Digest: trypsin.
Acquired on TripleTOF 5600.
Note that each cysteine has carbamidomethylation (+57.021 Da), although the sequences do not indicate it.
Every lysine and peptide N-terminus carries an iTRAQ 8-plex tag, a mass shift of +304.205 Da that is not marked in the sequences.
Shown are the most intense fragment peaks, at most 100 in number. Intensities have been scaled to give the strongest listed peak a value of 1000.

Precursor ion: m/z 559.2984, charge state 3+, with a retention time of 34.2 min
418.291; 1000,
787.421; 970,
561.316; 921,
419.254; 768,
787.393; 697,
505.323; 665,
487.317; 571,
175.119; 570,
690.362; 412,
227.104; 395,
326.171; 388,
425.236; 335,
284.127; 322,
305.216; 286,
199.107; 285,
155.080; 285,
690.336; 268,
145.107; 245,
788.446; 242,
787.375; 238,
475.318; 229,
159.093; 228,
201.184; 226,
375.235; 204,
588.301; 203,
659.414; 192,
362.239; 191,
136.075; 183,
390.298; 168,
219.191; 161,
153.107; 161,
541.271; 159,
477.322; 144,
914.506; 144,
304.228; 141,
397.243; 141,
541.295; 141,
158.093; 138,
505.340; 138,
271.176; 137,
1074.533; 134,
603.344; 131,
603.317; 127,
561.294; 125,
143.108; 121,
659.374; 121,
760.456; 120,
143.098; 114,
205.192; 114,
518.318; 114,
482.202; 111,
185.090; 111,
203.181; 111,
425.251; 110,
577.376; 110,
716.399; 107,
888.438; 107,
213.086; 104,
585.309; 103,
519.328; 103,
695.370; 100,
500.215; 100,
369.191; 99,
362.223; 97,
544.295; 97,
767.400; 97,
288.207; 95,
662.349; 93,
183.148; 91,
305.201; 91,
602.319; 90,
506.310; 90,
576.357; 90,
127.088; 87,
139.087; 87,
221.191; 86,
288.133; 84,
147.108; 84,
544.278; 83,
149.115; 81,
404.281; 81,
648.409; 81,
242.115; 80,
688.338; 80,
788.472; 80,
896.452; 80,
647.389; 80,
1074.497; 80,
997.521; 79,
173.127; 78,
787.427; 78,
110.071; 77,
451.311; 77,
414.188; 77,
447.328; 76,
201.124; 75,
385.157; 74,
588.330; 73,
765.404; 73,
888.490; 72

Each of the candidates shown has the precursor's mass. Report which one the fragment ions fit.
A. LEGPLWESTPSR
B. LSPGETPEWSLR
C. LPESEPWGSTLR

(B)
Series b and y, matched ions: 2 for A, 11 for B and 3 for C.

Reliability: secure, 99%
Peak annotations:
- b1, 418.291
- y6, 787.421
- y4, 561.316
- b2, 505.323
- b2-18, 487.317
- y1, 175.119
- y5, 690.362
- int PGE, 284.127
- intact tag, 305.216
- b5, 788.446
- imm. W, 159.093
- y3, 375.235
- b4, 659.414
- a1, 390.298
- y1-17, 158.093
- y2-17, 271.176
- y9, 1074.533
- a5, 760.456
- int PEWS, 500.215
- y4-17, 544.295
- y2, 288.207
- int SPG, 242.115